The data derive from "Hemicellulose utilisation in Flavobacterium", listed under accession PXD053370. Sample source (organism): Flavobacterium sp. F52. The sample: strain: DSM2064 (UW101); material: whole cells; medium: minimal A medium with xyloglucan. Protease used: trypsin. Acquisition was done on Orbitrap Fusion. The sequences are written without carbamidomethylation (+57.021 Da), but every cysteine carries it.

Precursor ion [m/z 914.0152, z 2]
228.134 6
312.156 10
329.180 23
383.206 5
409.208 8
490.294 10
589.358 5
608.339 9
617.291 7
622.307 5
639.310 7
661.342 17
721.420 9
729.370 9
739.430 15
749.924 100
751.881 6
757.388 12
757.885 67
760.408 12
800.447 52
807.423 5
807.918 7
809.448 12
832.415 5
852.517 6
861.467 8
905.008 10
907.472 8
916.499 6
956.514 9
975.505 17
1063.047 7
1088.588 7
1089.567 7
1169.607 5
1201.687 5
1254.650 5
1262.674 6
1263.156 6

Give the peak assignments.
* 661.342 = y6
* 760.408 = y7 +V
* 861.467 = y8 +T
* 975.505 = y9 +N
* 1088.588 = y10 +L
* 1201.687 = y11 +L
* 749.924 = y14 2+ +PLS
* 800.447 = y15 2+ +T
* 228.134 = b2 +NI
* 329.180 = b3 +T
* 739.430 = b7
* 852.517 = b8 +L
* 312.156 = b3-NH3
* 409.208 = b4-NH3
* 608.339 = b6-H2O
* 721.420 = b7-H2O
* 905.008 = parent-H2O 2+

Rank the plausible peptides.
NITPLSLLNTVSNELAK
How sure: very high, 99%

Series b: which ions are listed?
b2, b3, b7 and b8.

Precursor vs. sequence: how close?
The error is +0.5 ppm, given a calculated m/z of 914.0147.